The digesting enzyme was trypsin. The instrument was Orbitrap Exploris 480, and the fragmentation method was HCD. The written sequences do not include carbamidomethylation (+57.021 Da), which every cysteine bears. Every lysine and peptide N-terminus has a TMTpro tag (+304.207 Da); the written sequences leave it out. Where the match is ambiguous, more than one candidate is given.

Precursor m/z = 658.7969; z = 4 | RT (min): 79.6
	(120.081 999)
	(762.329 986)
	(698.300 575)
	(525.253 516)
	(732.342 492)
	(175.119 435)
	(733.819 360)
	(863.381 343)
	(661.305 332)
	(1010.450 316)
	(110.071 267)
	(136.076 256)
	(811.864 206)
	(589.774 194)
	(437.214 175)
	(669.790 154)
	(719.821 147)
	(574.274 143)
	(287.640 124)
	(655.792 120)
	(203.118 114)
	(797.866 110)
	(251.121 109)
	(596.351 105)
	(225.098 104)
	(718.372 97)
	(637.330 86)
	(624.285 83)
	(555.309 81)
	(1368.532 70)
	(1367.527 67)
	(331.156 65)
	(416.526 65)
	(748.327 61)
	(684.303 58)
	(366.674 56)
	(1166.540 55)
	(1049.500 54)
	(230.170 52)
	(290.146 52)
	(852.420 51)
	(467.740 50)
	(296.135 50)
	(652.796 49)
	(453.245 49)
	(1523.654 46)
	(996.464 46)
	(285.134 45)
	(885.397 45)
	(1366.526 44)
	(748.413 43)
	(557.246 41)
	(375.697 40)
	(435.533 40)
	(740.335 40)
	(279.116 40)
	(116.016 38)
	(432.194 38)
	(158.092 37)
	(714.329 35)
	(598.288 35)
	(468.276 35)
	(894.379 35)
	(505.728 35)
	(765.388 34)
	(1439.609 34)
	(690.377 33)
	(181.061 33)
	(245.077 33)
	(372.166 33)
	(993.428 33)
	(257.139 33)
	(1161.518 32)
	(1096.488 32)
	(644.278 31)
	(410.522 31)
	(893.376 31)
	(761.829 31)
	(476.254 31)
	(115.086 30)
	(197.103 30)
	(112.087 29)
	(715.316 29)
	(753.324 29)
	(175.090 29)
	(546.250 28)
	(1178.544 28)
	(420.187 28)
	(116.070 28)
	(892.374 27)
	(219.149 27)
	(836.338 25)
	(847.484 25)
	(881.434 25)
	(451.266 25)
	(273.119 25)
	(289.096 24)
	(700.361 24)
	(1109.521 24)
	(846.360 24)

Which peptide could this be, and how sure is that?
RECPSDECGAGVFMASHFDR (99%)

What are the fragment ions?
- imm H, 110.071
- imm R-17, 112.087
- imm F, 120.081
- y1-17, 158.092
- y1, 175.119
- SH-28 internal, 197.103
- SH internal, 225.098
- DE internal, 245.077
- FM-28 internal, 251.121
- HF-28 internal, 257.139
- y2-17, 273.119
- FM internal, 279.116
- HF internal, 285.134
- y4^2, 287.640
- CGA internal, 289.096
- y2, 290.146
- ASH internal, 296.135
- y5^2, 331.156
- y6^2, 366.674
- SHF internal, 372.166
- b3^2, 375.697
- y3-17, 420.187
- y7^2, 432.194
- y3, 437.214
- b5^2, 467.740
- y8^2, 505.728
- b6^2, 525.253
- y4-17, 557.246
- y4, 574.274
- b7^2, 589.774
- y5-17, 644.278
- y5, 661.305
- b8^2, 669.790
- b9^2, 698.300
- y6-18, 714.329
- y6-17, 715.316
- y6, 732.342
- b10^2, 733.819
- b11-18^2, 753.324
- b11^2, 762.329
- b12^2, 811.864
- y7-17, 846.360
- y7, 863.381
- b13^2, 885.397
- y16^2, 893.376
- y8-17, 993.428
- y8, 1010.450
- b6, 1049.500
- y9, 1109.521
- b7-17, 1161.518
- y10, 1166.540
- b7, 1178.544
- b11, 1523.654
Probably mixed in: YSYYDESQGEIYR, 3+, precursor 659.64. Ions: y3 451.266, b2 555.309, y5 637.330, b3 718.372, y6 765.388, y7 852.420, b4 881.434, b5 996.464, y9 1096.488